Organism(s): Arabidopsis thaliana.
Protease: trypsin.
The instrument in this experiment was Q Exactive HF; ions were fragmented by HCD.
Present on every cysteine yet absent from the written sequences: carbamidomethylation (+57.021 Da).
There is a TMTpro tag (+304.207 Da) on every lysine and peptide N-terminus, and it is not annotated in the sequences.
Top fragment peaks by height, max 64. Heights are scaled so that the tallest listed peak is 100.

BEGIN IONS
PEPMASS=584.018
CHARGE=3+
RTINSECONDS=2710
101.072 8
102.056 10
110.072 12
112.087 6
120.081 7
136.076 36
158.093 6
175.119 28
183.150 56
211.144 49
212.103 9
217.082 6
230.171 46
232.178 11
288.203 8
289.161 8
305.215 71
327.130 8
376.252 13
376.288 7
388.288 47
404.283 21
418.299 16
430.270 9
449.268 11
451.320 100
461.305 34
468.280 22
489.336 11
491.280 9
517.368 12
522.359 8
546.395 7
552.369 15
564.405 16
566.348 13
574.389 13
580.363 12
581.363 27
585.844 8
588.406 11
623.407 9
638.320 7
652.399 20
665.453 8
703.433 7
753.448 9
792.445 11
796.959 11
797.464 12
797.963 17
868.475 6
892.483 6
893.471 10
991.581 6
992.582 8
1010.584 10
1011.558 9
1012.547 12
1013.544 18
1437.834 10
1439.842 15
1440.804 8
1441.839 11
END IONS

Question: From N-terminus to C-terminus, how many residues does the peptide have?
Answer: Peptide length = 10 residues.

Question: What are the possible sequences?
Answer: ALVDRVPDEK [99%]

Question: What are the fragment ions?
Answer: y1 +K 451.32; y2 +E 580.36; y4 +PD 792.45; b1 +A 376.25; b2 +L 489.34; b3 +V 588.41; b4 +D 703.43; b5^2 +R 430.27; b8^2 +VPD 585.84; Imm-E 102.06; Imm-R-NH3 112.09; cleaved tag 305.22

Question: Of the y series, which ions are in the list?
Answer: y1, y2 and y4.